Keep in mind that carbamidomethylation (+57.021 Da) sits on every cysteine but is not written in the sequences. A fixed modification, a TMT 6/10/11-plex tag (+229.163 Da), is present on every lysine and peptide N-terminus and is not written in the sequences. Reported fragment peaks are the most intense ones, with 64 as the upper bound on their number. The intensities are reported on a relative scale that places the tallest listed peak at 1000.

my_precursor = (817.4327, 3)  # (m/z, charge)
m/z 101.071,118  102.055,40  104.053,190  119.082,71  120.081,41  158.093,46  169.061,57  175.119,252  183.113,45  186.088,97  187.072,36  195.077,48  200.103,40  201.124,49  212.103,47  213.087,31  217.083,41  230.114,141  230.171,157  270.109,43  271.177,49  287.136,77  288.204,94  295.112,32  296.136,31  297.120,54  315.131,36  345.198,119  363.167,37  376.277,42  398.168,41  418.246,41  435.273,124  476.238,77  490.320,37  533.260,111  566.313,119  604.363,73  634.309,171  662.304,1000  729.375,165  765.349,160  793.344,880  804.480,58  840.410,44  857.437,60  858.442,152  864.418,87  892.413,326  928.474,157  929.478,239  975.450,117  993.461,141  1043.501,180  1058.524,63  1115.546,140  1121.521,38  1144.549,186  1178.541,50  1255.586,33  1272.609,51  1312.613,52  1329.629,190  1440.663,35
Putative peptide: IQEEEAEGISSMLSLNNK
Confidence: highly likely
Mods: only the fixed ones
Calculated mass: 2449.2776 Da
Mass error: -0.5 ppm
Bond coverage: 8 of 17
Residues the ladder does not order: I1-E5, I9-L13, S14-L15
Annotated peaks:
m/z 101.071,118(imm Q)  102.055,40(imm E)  104.053,190(imm M)  119.082,71(?)  120.081,41(?)  158.093,46(?)  169.061,57(?)  175.119,252(?)  183.113,45(?)  186.088,97(?)  187.072,36(?)  195.077,48(?)  200.103,40(?)  201.124,49(?)  212.103,47(?)  213.087,31(?)  217.083,41(?)  230.114,141(?)  230.171,157(whole tag)  270.109,43(?)  271.177,49(?)  287.136,77(?)  288.204,94(?)  295.112,32(?)  296.136,31(?)  297.120,54(?)  315.131,36(?)  345.198,119(?)  363.167,37(?)  376.277,42(y(1))  398.168,41(?)  418.246,41(?)  435.273,124(?)  476.238,77(?)  490.320,37(y(2))  533.260,111(?)  566.313,119(?)  604.363,73(y(3))  634.309,171(?)  662.304,1000(?)  729.375,165(?)  765.349,160(?)  793.344,880(?)  804.480,58(y(5))  840.410,44(?)  857.437,60(?)  858.442,152(b(5))  864.418,87(?)  892.413,326(?)  928.474,157(?)  929.478,239(b(6))  975.450,117(?)  993.461,141(?)  1043.501,180(?)  1058.524,63(b(7))  1115.546,140(b(8))  1121.521,38(?)  1144.549,186(?)  1178.541,50(?)  1255.586,33(?)  1272.609,51(?)  1312.613,52(?)  1329.629,190(?)  1440.663,35(?)

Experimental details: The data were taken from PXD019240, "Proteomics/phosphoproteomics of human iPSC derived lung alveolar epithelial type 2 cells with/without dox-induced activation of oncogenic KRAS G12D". The specimen is from Homo sapiens. Sample details: strain: iPSC line with NKX2-1 GFP and SFTPC tdTomato reporters; material: iPSC-derived alveolar epithelial type 2 cells; genotype: doxycycline-inducible KRAS G12D in AAVS1; extract: whole proteome; tmt mix: doxycycline vs vehicle. Proteins were proteolysed with trypsin. MS instrument: Q Exactive HF-X. Charge deconvolution was applied to those fragments whose charge was readable.